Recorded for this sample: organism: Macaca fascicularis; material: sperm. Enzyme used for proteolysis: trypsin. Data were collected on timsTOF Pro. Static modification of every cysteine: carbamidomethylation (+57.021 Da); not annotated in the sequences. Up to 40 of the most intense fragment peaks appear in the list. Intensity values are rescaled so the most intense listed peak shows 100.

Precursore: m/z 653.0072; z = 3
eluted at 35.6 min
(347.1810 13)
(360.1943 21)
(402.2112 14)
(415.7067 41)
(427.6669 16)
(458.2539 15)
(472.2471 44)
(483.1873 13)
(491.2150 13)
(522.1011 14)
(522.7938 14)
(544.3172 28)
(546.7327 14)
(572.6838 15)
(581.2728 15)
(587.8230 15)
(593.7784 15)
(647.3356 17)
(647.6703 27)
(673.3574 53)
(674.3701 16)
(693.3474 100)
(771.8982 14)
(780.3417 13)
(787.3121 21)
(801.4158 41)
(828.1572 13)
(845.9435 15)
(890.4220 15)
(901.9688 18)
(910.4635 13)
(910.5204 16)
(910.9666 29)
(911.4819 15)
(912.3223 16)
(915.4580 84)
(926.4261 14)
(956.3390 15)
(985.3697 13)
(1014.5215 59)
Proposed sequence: HELEALHLVNQEALNAR [99%]
PTMs: none
Elemental formula: C84H137N27O27
Precursor mass error: -9.2 ppm
Explained intensity: 61%
Cleavages seen: 10 of 16
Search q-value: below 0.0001
Precursor neutral mass: 1956.000 Da
Peak identities:
b6++ 347.1810
y3+ 360.1943
b7++ 415.7067
b8++ 472.2471
b4-H2O+ 491.2150
y5+ 544.3172
prec-NH3+++ 647.3356
prec-NH3+++ isotope 647.6703
y6+ 673.3574
b6+ 693.3474
y7+ 801.4158
y15++ 845.9435
y16-NH3++ 901.9688
y16++ 910.4635
y8+ 915.4580
y9+ 1014.5215